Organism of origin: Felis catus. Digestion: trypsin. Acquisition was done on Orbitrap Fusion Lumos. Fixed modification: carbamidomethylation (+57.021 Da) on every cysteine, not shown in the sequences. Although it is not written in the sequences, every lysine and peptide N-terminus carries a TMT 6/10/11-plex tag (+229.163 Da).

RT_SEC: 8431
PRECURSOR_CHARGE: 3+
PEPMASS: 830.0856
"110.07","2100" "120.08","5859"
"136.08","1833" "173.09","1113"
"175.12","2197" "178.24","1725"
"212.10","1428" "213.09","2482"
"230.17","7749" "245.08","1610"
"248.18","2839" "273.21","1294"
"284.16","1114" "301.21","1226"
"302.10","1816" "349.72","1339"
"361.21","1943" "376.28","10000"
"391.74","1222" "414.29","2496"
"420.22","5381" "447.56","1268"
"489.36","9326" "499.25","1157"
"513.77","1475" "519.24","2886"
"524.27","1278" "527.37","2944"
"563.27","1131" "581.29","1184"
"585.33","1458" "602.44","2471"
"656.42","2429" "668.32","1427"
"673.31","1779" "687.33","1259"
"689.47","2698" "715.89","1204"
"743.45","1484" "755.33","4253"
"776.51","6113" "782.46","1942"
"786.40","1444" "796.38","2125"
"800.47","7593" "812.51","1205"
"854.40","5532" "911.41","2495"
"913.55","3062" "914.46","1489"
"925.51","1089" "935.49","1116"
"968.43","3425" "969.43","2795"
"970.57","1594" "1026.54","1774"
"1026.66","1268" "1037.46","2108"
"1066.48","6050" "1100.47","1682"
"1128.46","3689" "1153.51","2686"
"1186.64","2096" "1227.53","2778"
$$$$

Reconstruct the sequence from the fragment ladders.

The precursor appears at m/z 830.0856 with charge 3+; its neutral mass is 2487.235 Da.

We read the y series from the C-terminus, starting from water plus a proton (19.018):
y1 376.28: +357.26 = K(+229.16)
y2 489.36: +113.08 = L/I
y3 602.44: +113.08 = L/I
y4 689.47: +87.03 = S
y5 776.51: +87.04 = S
End of the y ladder to MH+: 1711.73 = a gap (residues unknown)

For the b series, read from the N-terminus and start from a proton (1.007):
b1 361.21: +360.20 = M with the terminal +229.16
b2 524.27: +163.06 = Y
b3 581.29: +57.02 = G
b4 668.32: +87.03 = S
b5 796.38: +128.06 = Q
b6 911.41: +115.03 = D
b7 968.43: +57.02 = G
b8 1128.46: +160.03 = C(+57.02)
b9 1227.53: +99.07 = V

Joining the ladders at b 1227.53 and y 776.51: 485.21 = a gap (residues unknown)

Together the steps give MYGSQDGCV(485.21 Da)SSLLK, with each open stretch written as its mass. Mass does not tell L from I, so L stands for either.

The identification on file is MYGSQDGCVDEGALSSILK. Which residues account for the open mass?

DEGAL weighs 485.212, for the gap of 485.21.
Total: 2487.239 Da calculated, 2487.235 Da from the precursor.

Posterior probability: 99%
Marked peaks: 136.08 -> immonium Y, 230.17 -> cleaved tag, 302.10 -> internal DEG, 361.21 -> b1, 376.28 -> y1, 489.36 -> y2, 524.27 -> b2, 581.29 -> b3, 602.44 -> y3, 668.32 -> b4, 689.47 -> y4, 776.51 -> y5, 796.38 -> b5, 911.41 -> b6, 968.43 -> b7, 1100.47 -> a8, 1128.46 -> b8, 1227.53 -> b9